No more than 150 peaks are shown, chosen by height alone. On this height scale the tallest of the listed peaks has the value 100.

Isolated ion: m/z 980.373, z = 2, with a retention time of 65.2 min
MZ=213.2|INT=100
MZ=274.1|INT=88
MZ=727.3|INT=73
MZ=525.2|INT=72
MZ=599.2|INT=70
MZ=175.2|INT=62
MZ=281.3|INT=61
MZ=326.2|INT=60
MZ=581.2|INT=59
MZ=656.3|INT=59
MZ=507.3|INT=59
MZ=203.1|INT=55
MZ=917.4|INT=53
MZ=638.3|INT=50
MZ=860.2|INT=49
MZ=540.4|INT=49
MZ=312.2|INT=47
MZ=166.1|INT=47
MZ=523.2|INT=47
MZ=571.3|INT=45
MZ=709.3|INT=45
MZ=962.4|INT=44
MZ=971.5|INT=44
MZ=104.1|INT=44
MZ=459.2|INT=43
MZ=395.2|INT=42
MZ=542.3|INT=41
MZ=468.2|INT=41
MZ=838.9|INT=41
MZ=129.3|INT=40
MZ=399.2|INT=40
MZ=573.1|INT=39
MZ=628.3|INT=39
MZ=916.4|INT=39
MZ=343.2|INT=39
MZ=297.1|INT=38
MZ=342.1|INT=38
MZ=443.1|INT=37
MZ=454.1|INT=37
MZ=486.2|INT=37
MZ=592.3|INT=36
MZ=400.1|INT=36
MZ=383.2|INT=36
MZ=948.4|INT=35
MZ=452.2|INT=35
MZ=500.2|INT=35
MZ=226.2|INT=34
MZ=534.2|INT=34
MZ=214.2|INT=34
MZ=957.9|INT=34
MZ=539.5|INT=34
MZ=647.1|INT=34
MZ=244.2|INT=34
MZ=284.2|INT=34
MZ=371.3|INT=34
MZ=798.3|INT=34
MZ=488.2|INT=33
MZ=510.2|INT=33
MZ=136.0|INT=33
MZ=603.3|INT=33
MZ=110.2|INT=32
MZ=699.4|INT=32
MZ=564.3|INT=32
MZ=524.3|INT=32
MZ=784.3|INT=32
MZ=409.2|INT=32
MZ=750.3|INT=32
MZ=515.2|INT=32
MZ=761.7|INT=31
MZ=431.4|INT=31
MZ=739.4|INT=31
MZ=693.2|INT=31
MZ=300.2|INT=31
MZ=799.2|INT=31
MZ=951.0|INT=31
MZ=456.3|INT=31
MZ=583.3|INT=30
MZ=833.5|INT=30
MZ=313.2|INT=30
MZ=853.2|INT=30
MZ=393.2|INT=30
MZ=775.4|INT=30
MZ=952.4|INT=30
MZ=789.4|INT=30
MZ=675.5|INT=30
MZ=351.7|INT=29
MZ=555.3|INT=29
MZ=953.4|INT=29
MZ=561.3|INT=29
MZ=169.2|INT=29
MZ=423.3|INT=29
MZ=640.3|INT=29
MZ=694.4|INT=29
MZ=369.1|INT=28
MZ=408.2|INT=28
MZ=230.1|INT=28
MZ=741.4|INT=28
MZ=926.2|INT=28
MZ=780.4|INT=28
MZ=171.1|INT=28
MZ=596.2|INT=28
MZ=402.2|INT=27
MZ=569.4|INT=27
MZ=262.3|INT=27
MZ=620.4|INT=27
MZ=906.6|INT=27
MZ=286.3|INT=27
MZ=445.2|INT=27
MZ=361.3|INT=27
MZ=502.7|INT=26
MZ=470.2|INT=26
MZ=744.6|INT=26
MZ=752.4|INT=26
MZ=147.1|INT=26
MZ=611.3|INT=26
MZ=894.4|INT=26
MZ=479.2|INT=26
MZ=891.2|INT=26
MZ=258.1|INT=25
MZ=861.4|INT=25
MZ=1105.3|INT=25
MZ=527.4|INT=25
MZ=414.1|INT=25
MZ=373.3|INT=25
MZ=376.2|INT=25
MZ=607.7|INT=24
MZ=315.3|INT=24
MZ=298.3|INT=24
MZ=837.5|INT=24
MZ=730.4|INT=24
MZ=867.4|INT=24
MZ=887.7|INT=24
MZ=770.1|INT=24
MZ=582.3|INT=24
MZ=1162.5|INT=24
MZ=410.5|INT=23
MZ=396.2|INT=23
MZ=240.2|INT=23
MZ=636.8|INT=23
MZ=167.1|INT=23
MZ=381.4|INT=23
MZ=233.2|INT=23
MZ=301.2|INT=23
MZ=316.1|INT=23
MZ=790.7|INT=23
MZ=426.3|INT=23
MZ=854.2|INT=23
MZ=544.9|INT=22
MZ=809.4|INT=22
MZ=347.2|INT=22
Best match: SDAPDLGAAGGM[Oxidation]GGM[Oxidation]GGMGGMM (prob. 0.75); alternatively SDAPDLGAAGGMGGM[Oxidation]GGM[Oxidation]GGMM (prob. 0.10); alternatively SDAPDLGAAGGMGGMGGM[Oxidation]GGM[Oxidation]M (prob. 0.05); alternatively SDAPDLGAAGGMGGM[Oxidation]GGMGGMM[Oxidation] (prob. 0.05)
Measured neutral mass: 1958.731 Da
Labelled peaks (best match):
ion	m/z
y4	395.2
y6	583.3
y7	640.3
y12	1105.3
y13	1162.5
b2	203.1
b3	274.1
b4	371.3
b5	486.2
b6	599.2
b7	656.3
b8	727.3
b5-H2O	468.2
b7-H2O	638.3
b9-H2O	780.4
b11-H2O	894.4
p-H2O²⁺	971.5
imm. M	104.1

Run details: Sample species: Salmonella phage SPN3US. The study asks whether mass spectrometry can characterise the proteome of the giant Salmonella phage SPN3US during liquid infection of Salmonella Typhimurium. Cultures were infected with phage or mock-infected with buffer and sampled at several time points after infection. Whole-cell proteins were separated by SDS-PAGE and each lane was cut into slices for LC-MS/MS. The protein sample was treated with trypsin for digestion. Analysis was carried out on Orbitrap Fusion Lumos. Fragment masses are of low resolution, good to about 0.5 m/z.